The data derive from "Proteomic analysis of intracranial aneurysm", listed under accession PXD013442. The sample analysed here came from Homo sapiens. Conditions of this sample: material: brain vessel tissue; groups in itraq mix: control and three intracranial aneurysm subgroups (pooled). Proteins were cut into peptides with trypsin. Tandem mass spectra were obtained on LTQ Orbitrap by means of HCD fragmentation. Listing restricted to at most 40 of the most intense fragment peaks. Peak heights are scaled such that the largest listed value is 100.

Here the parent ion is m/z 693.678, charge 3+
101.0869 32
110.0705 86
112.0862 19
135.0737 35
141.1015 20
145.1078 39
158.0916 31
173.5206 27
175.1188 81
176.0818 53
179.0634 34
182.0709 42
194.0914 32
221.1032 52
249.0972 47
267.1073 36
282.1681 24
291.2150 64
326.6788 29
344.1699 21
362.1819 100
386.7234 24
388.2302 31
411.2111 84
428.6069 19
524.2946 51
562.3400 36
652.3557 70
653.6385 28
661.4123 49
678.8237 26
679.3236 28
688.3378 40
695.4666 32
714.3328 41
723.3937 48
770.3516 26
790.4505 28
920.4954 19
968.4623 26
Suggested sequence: [iTRAQ4plex]-HELQANC[Carbamidomethyl]YEEVK[iTRAQ4plex]DR (99%)
Modified residues: an iTRAQ 4-plex tag on the N-terminus, carbamidomethylation on C7 and an iTRAQ 4-plex tag on K12 | Explained intensity: 51% | Cleavages seen: 9 of 13 | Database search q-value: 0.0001 | Protein: Cofilin-1 (CFL1, P23528) | Location: 133-146 | Order taken from the database: N6-E9, K12-D13
Interpreted peaks: 175.1188 y1; 562.3400 y3; 661.4123 y4; 790.4505 y5; 678.8237 y9^2+; 714.3328 y10^2+; 282.1681 b1; 411.2111 b2; 524.2946 b3; 652.3557 b4; 326.6788 b4^2+; 723.3937 b5; 158.0916 y1-17; 386.7234 y5-18^2+; 388.2302 int. K[iTRAQ4plex]D; 110.0705 H immonium; 112.0862 R-17 immonium; 145.1078 intact tag; 679.3236 y9^2+ isotope